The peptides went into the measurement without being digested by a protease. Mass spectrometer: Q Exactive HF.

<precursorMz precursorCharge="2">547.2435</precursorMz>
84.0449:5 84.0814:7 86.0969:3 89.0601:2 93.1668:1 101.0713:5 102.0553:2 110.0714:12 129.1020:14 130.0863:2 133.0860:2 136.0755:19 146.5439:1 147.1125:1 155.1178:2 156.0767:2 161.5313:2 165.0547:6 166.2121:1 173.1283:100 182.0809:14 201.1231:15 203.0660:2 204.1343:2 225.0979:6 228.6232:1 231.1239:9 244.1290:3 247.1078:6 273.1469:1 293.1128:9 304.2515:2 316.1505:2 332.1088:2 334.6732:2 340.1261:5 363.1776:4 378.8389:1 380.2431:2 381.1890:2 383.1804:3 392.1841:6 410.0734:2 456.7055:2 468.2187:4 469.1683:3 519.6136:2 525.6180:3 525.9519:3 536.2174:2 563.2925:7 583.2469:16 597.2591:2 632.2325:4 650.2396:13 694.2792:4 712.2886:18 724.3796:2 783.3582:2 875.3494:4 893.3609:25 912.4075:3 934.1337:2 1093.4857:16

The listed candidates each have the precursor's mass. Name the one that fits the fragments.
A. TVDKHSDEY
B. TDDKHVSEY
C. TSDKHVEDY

The peptide is TVDKHSDEY (A).

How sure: near certain, 99%
Fragment assignments:
  84.04 immonium E-H2O
  84.08 immonium K-NH3
  102.06 immonium E
  110.07 immonium H
  136.08 immonium Y
  173.13 a(2)
  182.08 y(1)
  201.12 b(2)
  203.07 SD internal
  225.10 HS internal
  244.13 DK internal
  293.11 y(2)-H2O
  316.15 b(3)
  332.11 SDE internal
  334.67 b(6) 2+
  340.13 HSD internal
  381.19 DKH internal
  383.18 b(7)-H2O 2+
  392.18 b(7) 2+
  456.71 b(8) 2+
  468.22 DKHS internal
  469.17 HSDE internal
  563.29 b(5)-H2O
  632.23 y(5)-H2O
  650.24 y(5)
  783.36 b(7)
  875.35 y(7)-H2O
  893.36 y(7)
  912.41 b(8)